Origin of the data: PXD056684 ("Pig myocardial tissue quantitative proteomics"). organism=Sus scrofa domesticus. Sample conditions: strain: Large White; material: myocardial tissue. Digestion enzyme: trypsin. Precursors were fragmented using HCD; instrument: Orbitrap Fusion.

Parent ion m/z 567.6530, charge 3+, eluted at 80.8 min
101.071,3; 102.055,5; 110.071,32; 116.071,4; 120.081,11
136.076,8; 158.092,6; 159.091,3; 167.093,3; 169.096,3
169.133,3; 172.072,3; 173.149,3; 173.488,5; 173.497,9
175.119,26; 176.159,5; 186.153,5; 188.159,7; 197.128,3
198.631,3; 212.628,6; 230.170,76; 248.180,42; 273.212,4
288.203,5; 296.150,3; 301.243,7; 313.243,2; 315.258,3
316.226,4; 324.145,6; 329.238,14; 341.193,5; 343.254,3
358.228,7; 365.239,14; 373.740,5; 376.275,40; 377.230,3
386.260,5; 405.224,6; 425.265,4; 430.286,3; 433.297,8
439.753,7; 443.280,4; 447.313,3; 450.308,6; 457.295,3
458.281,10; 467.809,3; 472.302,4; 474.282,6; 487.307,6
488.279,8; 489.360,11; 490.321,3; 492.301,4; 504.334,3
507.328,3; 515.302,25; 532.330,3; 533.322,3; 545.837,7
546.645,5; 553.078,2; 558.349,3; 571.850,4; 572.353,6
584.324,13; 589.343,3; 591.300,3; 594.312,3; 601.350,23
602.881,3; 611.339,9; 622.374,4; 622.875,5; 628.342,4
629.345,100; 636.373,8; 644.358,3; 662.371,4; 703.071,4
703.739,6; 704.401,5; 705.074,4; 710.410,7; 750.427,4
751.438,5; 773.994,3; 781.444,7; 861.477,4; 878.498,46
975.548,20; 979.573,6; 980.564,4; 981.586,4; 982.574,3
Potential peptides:
1. [TMT6plex]-VEGNPPPAVHWLR [99%]
Elemental formula: C76[13C]4H122N21[15N]O19
Calculated monoisotopic mass: 1699.9361 Da
Bonds covered: 12 of 12
Order not fixed by the main ion series: none
Annotation: 175.119 is y_1, 288.203 is y_2, 474.282 is y_3, 611.339 is y_4, 710.410 is y_5, 781.444 is y_6, 878.498 is y_7, 439.753 is y_7²⁺, 975.548 is y_8, 488.279 is y_8²⁺, 329.238 is b_1, 458.281 is b_2, 515.302 is b_3, 629.345 is b_4, 158.092 is y_1-NH3, 594.312 is y_4-NH3, 861.477 is y_7-NH3, 301.243 is a_1, 430.286 is a_2, 487.307 is a_3, 601.350 is a_4, 405.224 is int PAVH, 591.300 is int PAVHW, 102.055 is imm. E, 110.071 is imm. H, 159.091 is imm. W, 230.170 is cleaved tag